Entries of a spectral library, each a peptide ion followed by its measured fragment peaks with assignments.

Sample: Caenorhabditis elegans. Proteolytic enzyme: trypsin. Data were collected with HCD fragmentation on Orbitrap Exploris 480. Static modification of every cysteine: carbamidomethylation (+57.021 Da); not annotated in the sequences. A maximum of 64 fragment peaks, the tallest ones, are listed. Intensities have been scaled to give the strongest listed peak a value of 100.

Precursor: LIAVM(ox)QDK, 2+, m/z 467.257
120.080 / 10
129.102 / 28 y1-H2O
130.064 / 8
130.086 / 6 y1-NH3
136.075 / 9
139.050 / 4
143.117 / 9 AV-CO internal
143.743 / 2
147.112 / 8 y1
154.223 / 2
157.133 / 4 IA-CO internal
159.092 / 3
171.113 / 7 AV internal
173.127 / 12
175.118 / 9
183.151 / 3
185.128 / 3 IA internal
187.144 / 5
199.180 / 100 a2
201.123 / 4
205.062 / 3
227.174 / 25 b2
246.155 / 8
247.110 / 2 VM(ox) internal
270.122 / 4
276.100 / 9 M(ox)Q internal
298.119 / 11
298.210 / 6 b3
316.125 / 3
318.147 / 6 AVM(ox) internal
369.190 / 9
373.171 / 4 y3-NH3
390.196 / 8 y3
391.128 / 3 M(ox)QD internal
397.123 / 4
397.187 / 10
410.715 / 3 y7(2+)
415.188 / 2
426.258 / 3
434.772 / 10
473.235 / 8 y4-CH4SO
525.249 / 4
537.229 / 18 y4
542.349 / 4
543.253 / 5
572.299 / 3 y5-CH4SO
593.352 / 3
636.301 / 15 y5
643.338 / 51 y6-CH4SO
644.331 / 12
673.357 / 3
688.320 / 6
704.360 / 3
705.358 / 4
707.335 / 88 y6
718.356 / 3
756.419 / 6 y7-CH4SO
820.425 / 11 y7
821.418 / 5
Confidence: 99%

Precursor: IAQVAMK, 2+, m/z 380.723
120.080 / 7
129.101 / 25 y1-H2O
130.086 / 11 y1-NH3
135.126 / 2
143.081 / 18
147.112 / 26 y1
157.133 / 45 a2
157.148 / 4
171.110 / 3 VA internal
173.092 / 3
173.128 / 4
175.089 / 3
175.119 / 4
185.127 / 25 b2
187.143 / 5
200.102 / 9 AQ internal
200.138 / 6 QV-CO internal
201.085 / 3
215.137 / 3
228.133 / 6 QV internal
243.133 / 3
244.128 / 5
258.549 / 2
260.194 / 3
261.154 / 10
278.151 / 15 y2
279.656 / 7
281.160 / 4
299.169 / 17 AQV internal
313.185 / 3 b3
339.210 / 3
349.188 / 24 y3
370.206 / 9 AQVA internal
374.236 / 7
389.248 / 7
430.209 / 3 QVAM internal
448.256 / 21 y4
487.324 / 3
488.320 / 11
496.562 / 3
501.246 / 4
502.334 / 3
558.304 / 10
559.290 / 20 y5-NH3
575.334 / 5
576.314 / 36 y5
599.354 / 5
616.361 / 4
617.364 / 20
630.329 / 4 y6-NH3
646.357 / 7
647.351 / 100 y6
662.367 / 8
688.406 / 13
Confidence: 99%

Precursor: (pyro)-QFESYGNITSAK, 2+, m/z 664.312
120.080 / 13 Imm-F
129.102 / 6 y1-H2O
130.086 / 3 y1-NH3
133.043 / 2
136.075 / 30 Imm-Y
147.112 / 11 y1
159.091 / 2
171.075 / 8 TS-H2O internal
175.118 / 2
189.086 / 5 TS internal
199.070 / 17 ES-H2O internal
204.079 / 2
215.138 / 2 IT internal
217.081 / 6 ES internal
218.150 / 8 y2
223.107 / 11 SY-CO internal
231.112 / 44 a2
231.141 / 2
242.113 / 2
242.147 / 2
251.102 / 3 SY internal
259.107 / 35 b2
285.153 / 3 GNI internal
305.181 / 21 y3
316.127 / 2
335.134 / 4 YGN internal
342.141 / 2
360.153 / 4 a3
369.176 / 2
370.138 / 4 b3-H2O
388.150 / 17 b3
388.214 / 2 y4-H2O
406.228 / 26 y4
418.714 / 2 y8-NH3(2+)
422.165 / 3 SYGN internal
427.223 / 3 y8(2+)
439.162 / 3
447.185 / 5 a4
457.170 / 20 b4-H2O
475.179 / 13 b4
509.230 / 2
519.312 / 10 y5
520.308 / 2
526.258 / 2 y10-H2O(2+)
527.253 / 2
535.249 / 2
544.272 / 2
592.234 / 5
610.250 / 2
620.232 / 5 b5-H2O
633.354 / 11 y6
646.390 / 2
647.372 / 4
672.365 / 2 y7-H2O
673.347 / 4 y7-NH3
690.375 / 100 y7
835.430 / 2 y8-H2O
853.438 / 33 y8
922.413 / 5
923.437 / 3 y9-NH3
940.469 / 30 y9
1006.427 / 2
1051.505 / 3 y10-H2O
1069.523 / 2
Confidence: 99%

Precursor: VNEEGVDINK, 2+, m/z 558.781
120.079 / 13
129.101 / 90 y1-H2O
130.085 / 23 y1-NH3
136.075 / 43
142.085 / 17
143.116 / 14
145.096 / 58
147.112 / 50 y1
155.080 / 13
159.111 / 25
169.096 / 41
173.091 / 70
175.116 / 36
186.121 / 28 a2
187.105 / 17
197.091 / 40 b2-NH3
201.122 / 16
214.117 / 100 b2
216.095 / 14
229.115 / 15
244.089 / 24
244.124 / 14 y2-NH3
248.157 / 13
256.126 / 15
258.104 / 13
261.154 / 63 y2
272.120 / 16 GVD internal
326.128 / 15 b3-NH3
343.155 / 26 b3
369.171 / 15
372.159 / 14
374.234 / 21 y3
427.174 / 20
442.742 / 23
451.249 / 16
451.745 / 35
489.257 / 37 y4
495.248 / 15
541.275 / 14
549.740 / 26
583.307 / 17
589.323 / 17
645.350 / 100 y6
647.363 / 18
658.322 / 17
746.372 / 34
756.376 / 17 y7-H2O
757.355 / 13
759.347 / 25
774.396 / 59 y7
775.382 / 30
817.427 / 20
831.340 / 18
846.391 / 78
885.423 / 15 y8-H2O
899.371 / 14
902.504 / 44
903.437 / 75 y8
904.427 / 32
913.377 / 18
945.451 / 30
1000.439 / 14 y9-NH3
1017.483 / 41 y9
1018.463 / 18
Confidence: 99%

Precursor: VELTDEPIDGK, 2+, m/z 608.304
120.079 / 9
129.101 / 40 y1-H2O
130.064 / 25
130.085 / 16 y1-NH3
136.074 / 8
147.112 / 36 y1
172.070 / 32
175.118 / 21
201.122 / 32 a2
202.062 / 12
213.029 / 12
217.131 / 8
218.147 / 10
229.117 / 33 b2
230.057 / 13
230.112 / 9
248.069 / 34
256.126 / 13
285.154 / 21
294.177 / 8
315.092 / 9
315.202 / 29
316.200 / 12
366.666 / 18
386.171 / 19
391.228 / 12
393.173 / 9
402.183 / 19
414.162 / 37
428.285 / 16
485.195 / 8
507.248 / 14
516.275 / 9
529.295 / 16 y5
569.289 / 10
574.255 / 34
605.171 / 8
675.297 / 13
730.397 / 11
732.322 / 69
733.335 / 10
769.367 / 17
773.365 / 15 y7
785.339 / 9
789.288 / 13
800.438 / 9
801.446 / 20
803.360 / 100
804.399 / 22
805.432 / 10
808.338 / 10
825.370 / 22
857.347 / 8
870.411 / 54
871.397 / 8
874.410 / 22 y8
886.469 / 10
918.513 / 8
929.471 / 11
930.494 / 29
931.485 / 8
969.475 / 37 y9-H2O
987.508 / 32
988.498 / 15
Confidence: 90%